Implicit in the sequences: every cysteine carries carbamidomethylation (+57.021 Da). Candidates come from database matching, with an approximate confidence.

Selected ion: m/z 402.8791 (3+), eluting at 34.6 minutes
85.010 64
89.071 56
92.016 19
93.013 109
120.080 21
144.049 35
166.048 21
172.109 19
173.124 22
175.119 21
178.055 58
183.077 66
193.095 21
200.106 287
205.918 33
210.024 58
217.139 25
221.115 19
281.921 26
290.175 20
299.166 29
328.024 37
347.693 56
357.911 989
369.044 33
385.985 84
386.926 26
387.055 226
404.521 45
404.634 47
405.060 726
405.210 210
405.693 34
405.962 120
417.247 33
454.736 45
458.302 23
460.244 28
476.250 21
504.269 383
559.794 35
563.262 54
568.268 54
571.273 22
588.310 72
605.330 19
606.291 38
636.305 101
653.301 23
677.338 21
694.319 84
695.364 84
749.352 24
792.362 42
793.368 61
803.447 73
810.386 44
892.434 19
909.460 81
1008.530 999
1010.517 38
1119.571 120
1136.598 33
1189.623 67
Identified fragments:
y1 +R	175.119
y7^2	454.736
y8^2 +V	504.269
b2 +AQ	200.106
b3 +V	299.166
y4-NH3	606.291
y5-NH3	677.338
y6-NH3	792.362
y9-NH3^2	559.794
b2-NH3	183.077
a2	172.109
Top candidate: AQVVDAYRER
Certainty: fairly high, 90%
Next best: none
Mods: none | Precursor error: +0.2 ppm | Matched intensity: 15% | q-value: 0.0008 | Protein: Transcription termination/antitermination protein NusA (nusA, A0A5E6VJT4) | Position in protein: 126-135 | Taxon: Pseudomonas fluorescens | Precursor neutral mass: 1205.615 Da | Order not fixed by the main ion series: A1-Q2, V4-E9

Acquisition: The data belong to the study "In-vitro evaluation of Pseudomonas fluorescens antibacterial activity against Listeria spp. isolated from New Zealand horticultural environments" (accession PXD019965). Sample: Pseudomonas fluorescens. Sample conditions: material: cells; medium: BHI broth; time: 24 h growth; extract: whole-cell lysate, tryptic digest. Protease for the digest: trypsin. Source instrument: TripleTOF 6600.